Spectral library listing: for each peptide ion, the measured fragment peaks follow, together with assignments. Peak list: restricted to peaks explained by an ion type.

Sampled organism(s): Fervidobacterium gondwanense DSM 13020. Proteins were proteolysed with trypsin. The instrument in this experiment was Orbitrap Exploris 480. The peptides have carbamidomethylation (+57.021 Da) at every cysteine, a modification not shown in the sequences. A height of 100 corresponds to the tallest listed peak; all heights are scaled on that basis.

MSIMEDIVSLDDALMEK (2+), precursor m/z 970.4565
219.08 55 b2
314.15 86 b3-H2O
332.16 65 b3
407.20 44 y3
706.34 41 y6
802.34 30 b7-H2O
821.37 32 y7
934.46 36 y8
1021.48 92 y9
1120.56 100 y10
1233.64 46 y11
Est. probability: 99%

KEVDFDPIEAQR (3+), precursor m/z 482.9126
120.08 23 F immonium
357.20 18 y6++
374.21 18 y3
472.24 17 b4
503.26 100 y4
616.34 15 y5
619.30 21 b5
713.39 15 y6
734.33 56 b6
Est. probability: 99%